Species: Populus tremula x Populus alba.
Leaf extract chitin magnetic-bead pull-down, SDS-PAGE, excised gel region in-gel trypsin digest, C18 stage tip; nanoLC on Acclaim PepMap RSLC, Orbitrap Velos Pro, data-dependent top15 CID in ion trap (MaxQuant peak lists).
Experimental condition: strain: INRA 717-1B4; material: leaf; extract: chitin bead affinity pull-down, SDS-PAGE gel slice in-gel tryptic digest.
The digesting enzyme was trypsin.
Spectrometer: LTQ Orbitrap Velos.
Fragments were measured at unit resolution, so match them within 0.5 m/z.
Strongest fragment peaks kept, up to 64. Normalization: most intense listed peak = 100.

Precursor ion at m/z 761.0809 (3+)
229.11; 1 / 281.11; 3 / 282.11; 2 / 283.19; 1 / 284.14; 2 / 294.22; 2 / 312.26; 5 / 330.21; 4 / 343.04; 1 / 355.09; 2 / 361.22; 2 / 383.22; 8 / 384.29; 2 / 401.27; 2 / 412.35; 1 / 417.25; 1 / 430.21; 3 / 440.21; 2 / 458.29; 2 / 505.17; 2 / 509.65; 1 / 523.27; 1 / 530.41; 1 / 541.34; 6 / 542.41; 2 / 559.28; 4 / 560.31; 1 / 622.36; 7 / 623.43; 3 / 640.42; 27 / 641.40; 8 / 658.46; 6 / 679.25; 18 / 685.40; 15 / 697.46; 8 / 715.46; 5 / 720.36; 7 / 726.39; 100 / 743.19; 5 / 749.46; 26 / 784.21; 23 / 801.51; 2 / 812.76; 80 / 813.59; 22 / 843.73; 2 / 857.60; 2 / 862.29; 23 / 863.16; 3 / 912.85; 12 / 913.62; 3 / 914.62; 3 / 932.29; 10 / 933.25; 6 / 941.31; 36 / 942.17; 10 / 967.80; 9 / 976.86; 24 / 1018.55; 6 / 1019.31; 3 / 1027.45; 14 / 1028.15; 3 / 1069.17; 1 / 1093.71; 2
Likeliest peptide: DLTAGTVGGAAQLLVGHPFDTIK (prob. 0.50); DLTAGTVGGAAQLIVGHPFDTIK (prob. 0.50)
Peak annotations (first sequence):
812.76 y16^2+
941.31 y19^2+
640.42 b7-H2O
976.86 y20^2+
784.21 y15^2+
862.29 y17^2+
679.25 y21-H2O^3+
685.40 y21^3+
1027.45 y21^2+
912.85 y18^2+
932.29 y19-H2O^2+
967.80 y20-H2O^2+
697.46 b8-H2O
383.22 b4-H2O
641.40 b7-H2O 13C
720.36 y6
658.46 b7
541.34 b6-H2O
715.46 b8
559.28 b6
330.21 b3
430.21 a5
857.60 y7
401.27 b4
542.41 b6-H2O 13C
384.29 b4-H2O 13C
560.31 b6 13C